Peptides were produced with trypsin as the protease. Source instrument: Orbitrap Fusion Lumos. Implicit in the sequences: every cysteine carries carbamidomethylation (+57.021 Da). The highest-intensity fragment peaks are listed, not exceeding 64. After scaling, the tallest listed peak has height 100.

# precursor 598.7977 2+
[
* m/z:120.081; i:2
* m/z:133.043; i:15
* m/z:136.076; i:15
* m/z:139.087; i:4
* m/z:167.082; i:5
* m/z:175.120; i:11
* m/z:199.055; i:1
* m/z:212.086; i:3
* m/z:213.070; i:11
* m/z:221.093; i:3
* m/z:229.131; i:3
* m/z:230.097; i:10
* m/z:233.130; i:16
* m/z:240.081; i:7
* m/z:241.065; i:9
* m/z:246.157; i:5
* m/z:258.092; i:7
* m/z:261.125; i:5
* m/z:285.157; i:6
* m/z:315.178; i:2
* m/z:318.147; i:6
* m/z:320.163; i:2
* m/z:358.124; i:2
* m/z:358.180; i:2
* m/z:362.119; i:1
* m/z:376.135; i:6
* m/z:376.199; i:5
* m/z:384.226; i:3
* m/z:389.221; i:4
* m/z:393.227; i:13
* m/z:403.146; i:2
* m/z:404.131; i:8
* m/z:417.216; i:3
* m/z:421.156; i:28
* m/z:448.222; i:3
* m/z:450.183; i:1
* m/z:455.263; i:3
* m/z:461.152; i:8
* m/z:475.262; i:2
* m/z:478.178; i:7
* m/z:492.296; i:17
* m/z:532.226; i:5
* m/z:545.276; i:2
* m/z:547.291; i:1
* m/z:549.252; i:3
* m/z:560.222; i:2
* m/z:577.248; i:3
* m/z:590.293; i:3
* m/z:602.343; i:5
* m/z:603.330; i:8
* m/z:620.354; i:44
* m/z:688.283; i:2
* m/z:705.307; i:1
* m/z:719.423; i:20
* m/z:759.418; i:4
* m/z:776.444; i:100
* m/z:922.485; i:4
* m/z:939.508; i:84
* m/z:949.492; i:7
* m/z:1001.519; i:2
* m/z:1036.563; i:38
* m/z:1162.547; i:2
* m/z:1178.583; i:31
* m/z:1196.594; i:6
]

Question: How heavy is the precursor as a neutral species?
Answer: The expression (m/z − 1.00728) × 2 evaluates to 1195.581 Da.

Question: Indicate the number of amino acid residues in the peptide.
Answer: 10 residues.

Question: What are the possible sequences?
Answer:
1) CPYGVQVFAR [0.99]

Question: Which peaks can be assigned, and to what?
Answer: 120.081 [F immonium], 133.043 [a1], 136.076 [Y immonium], 175.120 [y1], 221.093 [int(YG)], 229.131 [y2-NH3], 230.097 [a2], 233.130 [int(PY-CO)], 240.081 [b2-H2O], 246.157 [y2], 258.092 [b2], 261.125 [int(PY)], 285.157 [int(GVQ)], 318.147 [int(PYG)], 320.163 [int(YGV)], 376.199 [y3-NH3], 384.226 [int(GVQV)], 393.227 [y3], 403.146 [b3-H2O], 417.216 [int(PYGV)], 421.156 [b3], 448.222 [int(YGVQ)], 450.183 [a4], 478.178 [b4], 492.296 [y4], 545.276 [int(PYGVQ)], 549.252 [a5], 577.248 [b5], 590.293 [precursor-NH3 2+], 603.330 [y5-NH3], 620.354 [y5], 688.283 [b6-NH3], 705.307 [b6], 719.423 [y6], 759.418 [y7-NH3], 776.444 [y7], 922.485 [y8-NH3], 939.508 [y8], 1036.563 [y9], 1196.594 [precursor]